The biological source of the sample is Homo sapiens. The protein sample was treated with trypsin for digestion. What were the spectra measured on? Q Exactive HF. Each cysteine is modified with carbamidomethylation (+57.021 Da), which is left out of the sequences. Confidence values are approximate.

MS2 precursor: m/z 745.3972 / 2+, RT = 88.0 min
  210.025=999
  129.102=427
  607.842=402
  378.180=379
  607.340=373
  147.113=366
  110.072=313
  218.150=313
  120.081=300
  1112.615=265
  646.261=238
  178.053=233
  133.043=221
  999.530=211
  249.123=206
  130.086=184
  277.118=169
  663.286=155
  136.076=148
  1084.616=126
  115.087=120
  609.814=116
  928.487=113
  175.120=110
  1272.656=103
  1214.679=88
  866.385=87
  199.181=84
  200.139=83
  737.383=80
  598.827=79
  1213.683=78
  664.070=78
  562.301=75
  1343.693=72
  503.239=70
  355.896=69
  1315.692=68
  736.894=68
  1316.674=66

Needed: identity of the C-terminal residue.
That is lysine (K).

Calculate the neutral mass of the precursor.
It is 1488.780 Da, since (m/z − 1.00728) × 2 gives that value.

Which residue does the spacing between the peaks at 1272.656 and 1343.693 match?
The spacing of 71.037 matches alanine (A), whose residue mass is 71.037.

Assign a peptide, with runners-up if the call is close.
FEPVRGLEAICAK (confident, 99%)

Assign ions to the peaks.
120.081 → immonium F
129.102 → y1-H2O
130.086 → y1-NH3
133.043 → immonium C(cam)
147.113 → y1
200.139 → y2-H2O
218.150 → y2
249.123 → a2
277.118 → b2
378.180 → y3
562.301 → y5
598.827 → y11-NH3++
607.340 → y11++
607.842 → y11++ M+1
736.894 → parent-NH3++
928.487 → b8
999.530 → b9
1084.616 → a10
1112.615 → b10
1213.683 → y11
1214.679 → y11 M+1
1272.656 → b11
1315.692 → a12
1343.693 → b12

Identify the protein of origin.
Delta(24)-sterol reductase (DHCR24, Q15392), residues 242 to 254.

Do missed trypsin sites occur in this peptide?
The sequence shows 1: after R5.

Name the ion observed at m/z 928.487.
m/z 928.487 is b8: the first 8 residues (FEPVRGLE), charge 1+.